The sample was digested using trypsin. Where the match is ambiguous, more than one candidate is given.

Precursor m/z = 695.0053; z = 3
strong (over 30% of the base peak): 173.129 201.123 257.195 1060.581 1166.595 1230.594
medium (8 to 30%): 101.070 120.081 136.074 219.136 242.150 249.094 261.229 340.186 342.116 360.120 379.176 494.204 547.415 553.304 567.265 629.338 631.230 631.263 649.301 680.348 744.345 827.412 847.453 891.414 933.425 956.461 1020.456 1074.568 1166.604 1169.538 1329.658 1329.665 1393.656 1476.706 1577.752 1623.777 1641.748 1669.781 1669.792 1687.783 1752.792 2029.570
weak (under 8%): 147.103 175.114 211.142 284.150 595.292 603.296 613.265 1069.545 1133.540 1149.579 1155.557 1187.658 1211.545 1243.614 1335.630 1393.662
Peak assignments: {"immonium Q": 101.070, "immonium F": 120.081, "immonium Y": 136.074, "a2": 173.129, "b2": 201.123, "internal PI": 211.142, "internal LQ": 242.150, "internal PIE": 340.186, "y3": 379.176, "y4": 494.204, "y5-CH4SO": 567.265, "y5": 631.263, "y6-CH4SO": 680.348, "y6": 744.345, "y7-CH4SO": 827.412, "y7": 891.414, "y8-CH4SO": 956.461, "y8": 1020.456, "y9-CH4SO": 1069.545, "y9": 1133.540, "y10-CH4SO": 1166.595, "y10": 1230.594, "y11-CH4SO": 1329.658, "y11": 1393.656, "y13": 1641.748}
Peptide matches:
- SLLQTM(ox)YPIEFIHDGM(ox)R, confident
Formula: C92H143N23O28S2
Precursor error: +1.3 ppm
Intensity explained: 56%
Bonds covered: 11 of 16
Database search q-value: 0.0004